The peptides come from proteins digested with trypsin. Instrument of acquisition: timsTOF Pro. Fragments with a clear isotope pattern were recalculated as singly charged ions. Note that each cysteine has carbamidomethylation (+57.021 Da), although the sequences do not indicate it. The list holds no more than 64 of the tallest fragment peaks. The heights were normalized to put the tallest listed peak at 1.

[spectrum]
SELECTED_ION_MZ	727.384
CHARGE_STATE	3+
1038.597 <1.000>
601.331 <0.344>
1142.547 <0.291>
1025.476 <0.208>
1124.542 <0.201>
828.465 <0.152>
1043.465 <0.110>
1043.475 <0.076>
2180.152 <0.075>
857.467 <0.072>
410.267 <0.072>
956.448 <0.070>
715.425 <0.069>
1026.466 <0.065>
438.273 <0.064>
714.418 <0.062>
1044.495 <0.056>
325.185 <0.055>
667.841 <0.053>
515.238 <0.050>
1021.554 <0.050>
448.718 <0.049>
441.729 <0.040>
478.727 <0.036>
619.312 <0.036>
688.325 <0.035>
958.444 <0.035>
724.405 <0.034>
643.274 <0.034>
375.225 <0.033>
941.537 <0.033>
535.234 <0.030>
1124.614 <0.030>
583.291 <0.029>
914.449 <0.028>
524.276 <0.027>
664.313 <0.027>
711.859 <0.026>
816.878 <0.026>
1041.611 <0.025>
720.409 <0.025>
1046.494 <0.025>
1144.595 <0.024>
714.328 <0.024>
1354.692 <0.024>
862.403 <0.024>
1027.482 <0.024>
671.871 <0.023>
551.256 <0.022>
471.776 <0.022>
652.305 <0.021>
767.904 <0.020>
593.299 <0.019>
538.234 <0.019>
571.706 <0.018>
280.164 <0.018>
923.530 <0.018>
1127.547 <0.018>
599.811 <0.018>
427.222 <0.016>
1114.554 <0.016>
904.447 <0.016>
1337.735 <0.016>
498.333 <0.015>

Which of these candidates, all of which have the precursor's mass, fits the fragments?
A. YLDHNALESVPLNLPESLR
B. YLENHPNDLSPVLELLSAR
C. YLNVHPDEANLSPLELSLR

Choice A (YLDHNALESVPLNLPESLR).

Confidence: near certain, 99%
Assignments:
y9 1038.597
y5 601.331
b10 1142.547
b9-H2O 1025.476
b10-H2O 1124.542
y7 828.465
b9 1043.475
b8 956.448
b9-NH3 1026.466
int. PLNL 438.273
y6 714.418
int. PLN 325.185
b12-H2O^2 667.841
y9-NH3 1021.554
b8^2 478.727
b5 643.274
y8 941.537
b6 714.328
y8-H2O 923.530
int. LPES 427.222
a10 1114.554